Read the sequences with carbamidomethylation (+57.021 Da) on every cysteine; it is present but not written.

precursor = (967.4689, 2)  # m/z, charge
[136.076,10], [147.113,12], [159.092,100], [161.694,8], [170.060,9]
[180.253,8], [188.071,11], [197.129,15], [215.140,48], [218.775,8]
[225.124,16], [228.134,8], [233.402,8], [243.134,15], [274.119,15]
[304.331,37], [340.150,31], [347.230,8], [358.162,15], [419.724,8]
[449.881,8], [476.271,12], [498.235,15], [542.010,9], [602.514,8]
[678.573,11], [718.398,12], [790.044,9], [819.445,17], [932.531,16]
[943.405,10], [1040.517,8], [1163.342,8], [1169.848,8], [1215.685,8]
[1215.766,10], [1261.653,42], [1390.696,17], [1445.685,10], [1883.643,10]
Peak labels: y1 at 147.11, y3 at 347.23, y4 at 476.27, y6 at 718.40, y7 at 819.45, y8 at 932.53, y11 at 1261.65, y12 at 1390.70, b2 at 243.13, b3 at 358.16, b2-H2O at 225.12, b3-H2O at 340.15, a2 at 215.14, Imm-W at 159.09
ID: ELDWEDDVLTELESLK 99%
Modifications: none
Monoisotopic mass: 1932.9204 Da
Precursor error: +1.5 ppm
Explained intensity: 56%
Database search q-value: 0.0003
Order taken from the database: E1-L2, D6-V8, E11-L12, S14-L15

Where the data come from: Digestion enzyme: trypsin. The instrument used was Q Exactive.